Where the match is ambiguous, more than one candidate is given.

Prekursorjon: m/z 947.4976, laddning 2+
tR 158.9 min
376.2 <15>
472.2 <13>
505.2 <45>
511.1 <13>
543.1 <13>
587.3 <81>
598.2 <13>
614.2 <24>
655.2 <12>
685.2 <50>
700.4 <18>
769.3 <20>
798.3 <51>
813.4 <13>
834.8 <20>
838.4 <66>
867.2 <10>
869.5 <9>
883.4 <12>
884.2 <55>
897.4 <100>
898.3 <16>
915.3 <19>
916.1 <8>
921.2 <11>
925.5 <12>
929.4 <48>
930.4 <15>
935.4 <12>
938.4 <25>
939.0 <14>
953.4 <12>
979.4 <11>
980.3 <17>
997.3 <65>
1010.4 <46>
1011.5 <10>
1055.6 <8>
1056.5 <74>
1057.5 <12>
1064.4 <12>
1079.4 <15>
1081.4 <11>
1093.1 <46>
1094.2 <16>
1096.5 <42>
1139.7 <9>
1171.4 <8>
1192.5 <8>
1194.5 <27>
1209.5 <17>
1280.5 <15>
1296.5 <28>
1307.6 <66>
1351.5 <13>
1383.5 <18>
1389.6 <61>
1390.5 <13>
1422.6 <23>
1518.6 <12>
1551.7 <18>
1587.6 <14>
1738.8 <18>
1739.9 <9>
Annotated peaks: 376.2 y1 | 505.2 y2 | 838.4 y5 | 953.4 y6 | 1081.4 y7 | 1194.5 y8 | 1307.6 y9 | 1422.6 y10 | 1551.7 y11 | 472.2 b2 | 587.3 b3 | 700.4 b4 | 813.4 b5 | 1056.5 b7 | 1389.6 b10 | 1518.6 b11 | 935.4 y6-H2O | 1064.4 y7-NH3 | 938.4 precursor-H2O^2 | 1057.5 b7 iso1 | 1390.5 b10 iso1
Best hit: (tmt)-LEDLLQDSMDEK(tmt)
Posterior probability: 0.99
Modified residues: a TMT 6/10/11-plex tag on the N-terminus and a TMT 6/10/11-plex tag on K12 | Mass error: -0.0 ppm | Bond coverage: 9 of 11 | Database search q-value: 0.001 | Neutral mass: 1892.981 Da

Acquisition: The specimen is from Homo sapiens. The proteins had been digested by trypsin. Peptides were fragmented with CID and the spectra were recorded on Orbitrap Fusion. MS2 resolution: low (0.5 m/z tolerance).